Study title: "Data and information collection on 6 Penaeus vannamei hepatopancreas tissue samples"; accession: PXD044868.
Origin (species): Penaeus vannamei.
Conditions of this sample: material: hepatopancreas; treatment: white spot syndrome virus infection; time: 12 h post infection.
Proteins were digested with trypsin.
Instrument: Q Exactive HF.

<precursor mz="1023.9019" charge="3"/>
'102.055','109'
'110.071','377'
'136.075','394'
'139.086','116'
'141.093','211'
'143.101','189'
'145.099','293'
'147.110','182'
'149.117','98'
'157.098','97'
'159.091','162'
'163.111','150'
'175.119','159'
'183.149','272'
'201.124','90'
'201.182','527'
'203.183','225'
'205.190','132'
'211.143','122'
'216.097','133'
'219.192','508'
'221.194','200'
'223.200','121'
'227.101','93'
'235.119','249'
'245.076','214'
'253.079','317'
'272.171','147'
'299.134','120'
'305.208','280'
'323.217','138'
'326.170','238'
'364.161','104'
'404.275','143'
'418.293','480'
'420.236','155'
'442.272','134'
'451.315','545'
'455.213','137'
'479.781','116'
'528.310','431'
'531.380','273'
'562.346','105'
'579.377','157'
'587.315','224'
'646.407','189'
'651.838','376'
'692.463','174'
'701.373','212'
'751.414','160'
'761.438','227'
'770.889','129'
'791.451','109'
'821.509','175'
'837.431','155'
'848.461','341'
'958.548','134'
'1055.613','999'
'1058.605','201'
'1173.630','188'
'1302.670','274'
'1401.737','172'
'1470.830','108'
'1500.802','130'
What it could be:
  (+304.21)-LIDDSPIDEVVVTNTVPHEIQK(+304.21) (high, 99%)
Formula: C122[13C]14H225N33[15N]2O44 | Calculated mass: 3068.6855 Da | Error: -0.5 ppm | Backbone bonds with an ion: 17 of 21 | Protein's organism: Penaeus vannamei | Order not shown by the fragments: P6-I7, T13-V16
What each peak is: 451.315: y1, 579.377: y2, 692.463: y3, 821.509: y4, 958.548: y5, 479.781: y5 2+, 1055.613: y6, 528.310: y6 2+, 1470.830: y10, 418.293: b1, 531.380: b2, 646.407: b3, 761.438: b4, 848.461: b5, 1058.605: b7, 1173.630: b8, 1302.670: b9, 1401.737: b10, 1500.802: b11, 562.346: y2-NH3, 183.149: internal PI-CO, 201.124: internal VT, 211.143: internal PI, 216.097: internal TN, 235.119: internal PH, 245.076: internal DE, 326.170: internal PID, 364.161: internal PHE, 455.213: internal PIDE, 102.055: Imm-E, 110.071: Imm-H